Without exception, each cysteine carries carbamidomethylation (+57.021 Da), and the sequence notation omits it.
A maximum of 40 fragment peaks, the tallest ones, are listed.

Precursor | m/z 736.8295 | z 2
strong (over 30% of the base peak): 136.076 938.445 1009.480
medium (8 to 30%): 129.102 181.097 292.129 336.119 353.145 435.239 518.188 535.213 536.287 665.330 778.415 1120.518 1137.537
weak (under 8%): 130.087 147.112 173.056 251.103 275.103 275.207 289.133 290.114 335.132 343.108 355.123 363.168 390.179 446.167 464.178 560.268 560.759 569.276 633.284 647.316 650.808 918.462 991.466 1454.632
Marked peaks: 147.112 = y1, 275.207 = y2, 435.239 = y3, 536.287 = y4, 665.330 = y5, 778.415 = y6, 938.445 = y7, 1009.480 = y8, 1137.537 = y9, 569.276 = y9++, 650.808 = y10++, 173.056 = b2, 336.119 = b3, 464.178 = b4, 535.213 = b5, 129.102 = y1-H2O, 130.087 = y1-NH3, 647.316 = y5-H2O, 991.466 = y8-H2O, 1120.518 = y9-NH3, 560.268 = y9-H2O++, 560.759 = y9-NH3++, 446.167 = b4-H2O, 518.188 = b5-NH3, 289.133 = internal CK, 292.129 = internal YQ, 363.168 = internal YQA, 390.179 = internal TCK, 136.076 = immonium Y
Interpretation: GDYQACIETCKK (99%)
Elemental formula: C60H97N17O22S2
Monoisotopic mass: 1471.6436 Da
Intensity explained: 89%
Bond coverage: 10 of 11
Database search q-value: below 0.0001
Protein match: STI1 domain-containing protein (SMACR_01394, A0A8S8ZUE7)
Location: 297-308

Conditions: The specimen is from Sordaria macrospora. Sample conditions: strain: R19027 (wild type); genotype: wild type; genome: PRJNA391581; material: mycelium; time: 7 days; medium: BMM liquid medium; method: trypsin digestion, pH 8. The enzyme used for digestion was trypsin.